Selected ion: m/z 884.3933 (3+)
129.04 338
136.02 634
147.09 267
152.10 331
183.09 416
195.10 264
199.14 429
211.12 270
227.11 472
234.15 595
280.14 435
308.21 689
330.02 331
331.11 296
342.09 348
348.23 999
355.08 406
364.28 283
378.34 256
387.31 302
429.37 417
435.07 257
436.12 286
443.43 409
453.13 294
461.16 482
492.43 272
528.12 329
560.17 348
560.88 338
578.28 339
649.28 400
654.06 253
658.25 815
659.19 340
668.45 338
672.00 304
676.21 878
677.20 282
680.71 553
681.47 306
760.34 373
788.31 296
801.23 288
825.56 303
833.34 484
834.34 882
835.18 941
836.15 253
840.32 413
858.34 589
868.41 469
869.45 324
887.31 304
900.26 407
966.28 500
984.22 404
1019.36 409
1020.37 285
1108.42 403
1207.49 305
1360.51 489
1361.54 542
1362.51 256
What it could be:
1) ERS(ph)PGS(ph)PLPPLPEDGEGSEVINSK 0.99
Mods: phosphorylation on S3 and phosphorylation on S6; Chemical formula: C106H173N29O46P2; Error: +0.6 ppm; Share of listed intensity explained: 32%; Cleavages seen: 10 of 23; Source protein: Protein lin-37 homolog (Lin37, Q9D8N6); Position in protein: 133-156; Taxon: Mus musculus; Observed mass: 2650.158 Da; Order not shown by the fragments: E1-S3, P4-L8, P9-L11, P12-D14, G15-E16, G17-E19
Annotated peaks: 147.09 -> y1, 234.15 -> y2, 348.23 -> y3, 461.16 -> y4, 560.17 -> y5, 833.34 -> y8, 1019.36 -> y10, 1360.51 -> y13, 680.71 -> y13^2, 834.34 -> y16^2, 453.13 -> b3, 984.22 -> b8, 129.04 -> y1-18, 355.08 -> b3-98, 435.07 -> b3-18, 966.28 -> b8-18, 436.12 -> b7^2 or b3-17, 492.43 -> b9-98^2 or b8^2, 1020.37 -> y10 13C

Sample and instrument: The specimen is from Mus musculus. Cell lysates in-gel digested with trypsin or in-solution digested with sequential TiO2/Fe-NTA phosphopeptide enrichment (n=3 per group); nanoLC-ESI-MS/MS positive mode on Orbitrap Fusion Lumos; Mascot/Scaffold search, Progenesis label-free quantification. Experimental condition: material: endothelial cells; extract: phosphopeptide enrichment, TiO2. For these measurements the instrument was Orbitrap Fusion Lumos. Fragment masses are of low resolution, good to about 0.5 m/z.